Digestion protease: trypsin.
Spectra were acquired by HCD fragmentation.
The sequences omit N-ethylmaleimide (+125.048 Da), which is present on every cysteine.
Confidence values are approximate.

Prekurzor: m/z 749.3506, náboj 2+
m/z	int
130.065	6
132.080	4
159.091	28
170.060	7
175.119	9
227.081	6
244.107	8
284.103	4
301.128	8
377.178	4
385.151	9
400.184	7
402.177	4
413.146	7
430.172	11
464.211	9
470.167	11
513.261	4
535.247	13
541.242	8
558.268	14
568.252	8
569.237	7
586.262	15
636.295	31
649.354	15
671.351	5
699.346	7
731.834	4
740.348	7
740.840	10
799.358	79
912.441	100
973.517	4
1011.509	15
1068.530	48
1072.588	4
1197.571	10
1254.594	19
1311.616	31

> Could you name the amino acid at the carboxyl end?
Arginine, i.e. R.

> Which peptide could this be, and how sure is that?
1. WGGEGVIYTASSDR, almost certain

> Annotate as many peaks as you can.
159.09: imm. W; 175.12: y1; 244.11: b2; 301.13: b3; 377.18: y3; 400.18: y7^2; 402.18: a4; 430.17: b4; 464.21: y4; 535.25: y5; 558.27: a6; 568.25: b6-H2O; 586.26: b6; 636.30: y6; 671.35: a7; 699.35: b7; 740.35: parent-H2O^2; 740.84: parent-NH3^2; 799.36: y7; 912.44: y8; 1011.51: y9; 1068.53: y10; 1197.57: y11; 1254.59: y12; 1311.62: y13

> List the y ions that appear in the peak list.
y1, y3, y4, y5, y6, y7, y8, y9, y10, y11, y12 and y13.

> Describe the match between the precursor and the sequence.
The deviation from the calculated m/z of 749.3521 is -2.0 ppm.

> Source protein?
WD40-repeat-containing domain protein (AAT19DRAFT_10239, A0A2T0A070, Rhodotorula toruloides), residues 260 to 273; the same sequence is also encoded elsewhere (other genes: 3).

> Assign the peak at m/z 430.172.
The ion at m/z 430.172 is b4, corresponding to the first 4 residues (WGGE), charge 1+.